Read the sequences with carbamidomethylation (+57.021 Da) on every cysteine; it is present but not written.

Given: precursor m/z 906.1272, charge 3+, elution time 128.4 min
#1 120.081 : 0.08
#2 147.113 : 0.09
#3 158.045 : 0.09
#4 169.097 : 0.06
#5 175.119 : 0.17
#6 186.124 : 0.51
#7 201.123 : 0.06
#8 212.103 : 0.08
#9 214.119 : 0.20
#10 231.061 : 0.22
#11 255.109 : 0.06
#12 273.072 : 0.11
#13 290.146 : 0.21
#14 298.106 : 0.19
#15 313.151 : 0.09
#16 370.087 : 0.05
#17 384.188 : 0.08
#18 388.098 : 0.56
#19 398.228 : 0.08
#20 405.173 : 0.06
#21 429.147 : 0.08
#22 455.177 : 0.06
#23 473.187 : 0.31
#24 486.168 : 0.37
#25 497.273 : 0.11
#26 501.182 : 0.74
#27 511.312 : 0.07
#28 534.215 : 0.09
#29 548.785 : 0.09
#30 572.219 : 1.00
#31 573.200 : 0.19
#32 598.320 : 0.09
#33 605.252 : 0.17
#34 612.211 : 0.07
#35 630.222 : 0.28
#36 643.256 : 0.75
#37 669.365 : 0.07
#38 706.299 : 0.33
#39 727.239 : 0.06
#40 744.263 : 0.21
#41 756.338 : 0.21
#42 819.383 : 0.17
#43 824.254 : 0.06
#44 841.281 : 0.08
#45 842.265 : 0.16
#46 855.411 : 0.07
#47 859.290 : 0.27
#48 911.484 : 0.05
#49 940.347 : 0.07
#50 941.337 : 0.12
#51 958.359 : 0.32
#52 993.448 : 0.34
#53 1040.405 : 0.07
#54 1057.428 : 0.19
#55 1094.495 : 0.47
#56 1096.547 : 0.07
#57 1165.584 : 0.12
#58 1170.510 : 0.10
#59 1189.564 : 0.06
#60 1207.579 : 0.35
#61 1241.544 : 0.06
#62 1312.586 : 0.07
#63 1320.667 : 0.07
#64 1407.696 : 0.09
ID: NVPNTALTALENASILTSSLTAEDDR, 0.99
Modifications: none
Molecular formula: C113H190N32O45
Matched intensity: 31%
Backbone bonds with an ion: 13 of 25
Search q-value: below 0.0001
Protein match: Serine/threonine-protein kinase Nek3 (NEK3, P51956)
Organism: Homo sapiens
Measured neutral mass: 2715.360 Da
Stretches of unproven order: N1-V2, P3-A13
Identified fragments:
  175.119 y1
  186.124 a2
  214.119 b2
  290.146 y2
  313.151 int. PNT
  384.188 int. PNTA
  405.173 y3
  497.273 int. PNTAL
  534.215 y4
  598.320 int. PNTALT
  605.252 y5
  706.299 y6
  819.383 y7
  993.448 y9
  1094.495 y10
  1189.564 y11-18
  1207.579 y11
  1320.667 y12
  1407.696 y13

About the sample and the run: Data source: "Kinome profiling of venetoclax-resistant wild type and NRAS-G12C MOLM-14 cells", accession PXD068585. Species: Homo sapiens. The proteins had been digested by trypsin. Acquired on Q Exactive HF with HCD.